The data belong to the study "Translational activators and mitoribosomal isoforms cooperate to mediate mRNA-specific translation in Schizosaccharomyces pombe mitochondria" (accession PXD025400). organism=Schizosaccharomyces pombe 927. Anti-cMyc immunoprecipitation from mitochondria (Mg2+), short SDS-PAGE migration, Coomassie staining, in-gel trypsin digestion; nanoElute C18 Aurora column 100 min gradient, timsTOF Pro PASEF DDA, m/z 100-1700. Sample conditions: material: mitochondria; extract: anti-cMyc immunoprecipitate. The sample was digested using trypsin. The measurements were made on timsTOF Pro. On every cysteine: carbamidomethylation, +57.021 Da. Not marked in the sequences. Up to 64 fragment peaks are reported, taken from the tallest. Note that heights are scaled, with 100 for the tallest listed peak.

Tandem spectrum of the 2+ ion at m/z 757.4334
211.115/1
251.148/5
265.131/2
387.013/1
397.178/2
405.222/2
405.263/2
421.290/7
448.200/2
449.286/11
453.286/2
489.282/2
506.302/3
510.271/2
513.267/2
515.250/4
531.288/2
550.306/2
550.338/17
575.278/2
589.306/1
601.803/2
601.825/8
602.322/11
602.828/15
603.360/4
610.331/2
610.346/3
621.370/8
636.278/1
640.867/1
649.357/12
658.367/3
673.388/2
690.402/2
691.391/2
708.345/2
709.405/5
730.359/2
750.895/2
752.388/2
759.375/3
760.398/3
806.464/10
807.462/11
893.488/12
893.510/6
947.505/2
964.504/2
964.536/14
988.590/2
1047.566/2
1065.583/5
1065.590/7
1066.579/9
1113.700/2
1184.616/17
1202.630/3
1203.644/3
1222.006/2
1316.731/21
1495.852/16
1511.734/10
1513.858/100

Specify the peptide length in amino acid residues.
14 residues in total.

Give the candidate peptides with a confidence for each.
VVIHTASPVHNLAR
Estimated confidence: firm

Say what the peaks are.
precursor: 1513.858
b5: 550.338
y11-H2O: 1184.616
y11²⁺+2i: 602.828
y9: 964.536
y12-H2O²⁺: 649.357
y8: 893.488
y11²⁺+i: 602.322
b4: 449.286
y7: 806.464
y11²⁺: 601.825
b6: 621.370
a4: 421.290
y10: 1065.583
y6: 709.405
b6-H2O: 603.360
y5: 610.346
y12²⁺: 658.367
y11: 1202.630
y9-NH3: 947.505
y10-H2O: 1047.566
b7-H2O: 690.402

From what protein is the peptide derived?
Sterol-4-alpha-carboxylate 3-dehydrogenase erg26, decarboxylating (erg26, O43050), residues 73 to 86.

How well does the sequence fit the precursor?
The error is -0.2 ppm, given a calculated m/z of 757.4335.